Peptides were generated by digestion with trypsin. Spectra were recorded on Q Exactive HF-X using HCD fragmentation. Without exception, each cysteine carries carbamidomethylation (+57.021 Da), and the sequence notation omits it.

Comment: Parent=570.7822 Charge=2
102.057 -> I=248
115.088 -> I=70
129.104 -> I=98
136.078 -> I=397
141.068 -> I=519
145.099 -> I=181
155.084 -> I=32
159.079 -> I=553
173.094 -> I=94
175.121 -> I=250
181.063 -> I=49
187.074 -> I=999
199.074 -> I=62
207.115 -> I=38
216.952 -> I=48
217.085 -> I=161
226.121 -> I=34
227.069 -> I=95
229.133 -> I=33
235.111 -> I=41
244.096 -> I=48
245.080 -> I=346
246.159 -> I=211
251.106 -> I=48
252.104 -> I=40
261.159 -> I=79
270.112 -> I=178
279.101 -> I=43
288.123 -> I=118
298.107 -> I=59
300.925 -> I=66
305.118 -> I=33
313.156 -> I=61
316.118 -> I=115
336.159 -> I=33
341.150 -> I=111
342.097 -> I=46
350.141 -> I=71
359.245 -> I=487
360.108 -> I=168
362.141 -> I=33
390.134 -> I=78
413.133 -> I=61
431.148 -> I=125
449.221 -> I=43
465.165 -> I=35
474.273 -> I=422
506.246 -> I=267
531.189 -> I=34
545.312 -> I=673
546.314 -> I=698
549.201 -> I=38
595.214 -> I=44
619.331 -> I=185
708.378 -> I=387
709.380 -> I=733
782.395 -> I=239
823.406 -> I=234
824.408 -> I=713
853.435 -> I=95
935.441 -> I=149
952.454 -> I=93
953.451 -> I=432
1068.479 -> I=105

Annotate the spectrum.
102.06: Imm-E
129.10: y1-18
136.08: Imm-Y
159.08: a2
187.07: b2
261.16: y2
270.11: b3-18
288.12: b3
336.16: internal-TAY
341.15: b4-18
449.22: y4
506.25: y5
619.33: y6
782.40: y7
853.44: y8

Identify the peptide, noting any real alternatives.
GETAYLGGMNK (confidence 99%)
Likely co-fragmented peptide: ADEDYADIAR (2+, m/z 569.76): y1 175.12, y2 246.16, b3 316.12, y3 359.25, b4 431.15, y4 474.27, y5 545.31, y6 708.38, y7 823.41, y8 952.45